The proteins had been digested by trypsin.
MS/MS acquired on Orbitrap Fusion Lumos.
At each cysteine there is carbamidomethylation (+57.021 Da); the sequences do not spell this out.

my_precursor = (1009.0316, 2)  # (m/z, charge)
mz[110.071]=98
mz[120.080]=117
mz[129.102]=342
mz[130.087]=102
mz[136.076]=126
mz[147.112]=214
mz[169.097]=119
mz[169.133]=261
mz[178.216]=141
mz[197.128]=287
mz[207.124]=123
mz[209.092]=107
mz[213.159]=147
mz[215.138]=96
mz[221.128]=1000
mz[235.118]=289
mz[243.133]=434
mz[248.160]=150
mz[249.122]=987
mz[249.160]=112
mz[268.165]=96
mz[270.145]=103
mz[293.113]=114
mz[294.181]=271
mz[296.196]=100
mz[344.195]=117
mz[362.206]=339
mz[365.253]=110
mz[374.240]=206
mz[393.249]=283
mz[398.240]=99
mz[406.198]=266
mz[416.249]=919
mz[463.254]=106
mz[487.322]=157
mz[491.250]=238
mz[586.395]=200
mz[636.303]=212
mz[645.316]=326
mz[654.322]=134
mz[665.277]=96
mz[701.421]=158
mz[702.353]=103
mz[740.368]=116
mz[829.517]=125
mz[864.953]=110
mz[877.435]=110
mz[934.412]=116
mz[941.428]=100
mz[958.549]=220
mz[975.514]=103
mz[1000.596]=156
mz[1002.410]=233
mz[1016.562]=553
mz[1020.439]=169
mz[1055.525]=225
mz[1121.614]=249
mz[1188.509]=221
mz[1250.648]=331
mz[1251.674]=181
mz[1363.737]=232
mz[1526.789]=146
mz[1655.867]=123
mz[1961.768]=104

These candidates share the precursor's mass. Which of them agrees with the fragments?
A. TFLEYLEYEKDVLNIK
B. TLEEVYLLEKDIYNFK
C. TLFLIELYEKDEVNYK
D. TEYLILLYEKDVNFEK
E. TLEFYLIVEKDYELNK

A; TFLEYLEYEKDVLNIK. b and y ion matches: 16 for A, 3 for B, 4 for C, 1 for D and 8 for E.

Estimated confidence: almost certain, 99%
Peak assignments:
m/z 147.112: y1+
m/z 374.240: y3+
m/z 487.322: y4+
m/z 586.395: y5+
m/z 701.421: y6+
m/z 829.517: y7+
m/z 958.549: y8+
m/z 1121.614: y9+
m/z 1250.648: y10+
m/z 1363.737: y11+
m/z 1526.789: y12+
m/z 1655.867: y13+
m/z 249.122: b2+
m/z 362.206: b3+
m/z 491.250: b4+
m/z 654.322: b5+
m/z 129.102: y1-H2O+
m/z 130.087: y1-NH3+
m/z 344.195: b3-H2O+
m/z 636.303: b5-H2O+
m/z 221.128: a2+
m/z 463.254: a4+
m/z 213.159: internal VL
m/z 215.138: internal LE-CO
m/z 243.133: internal LE
m/z 293.113: internal EY
m/z 406.198: internal LEY
m/z 120.080: imm. F
m/z 136.076: imm. Y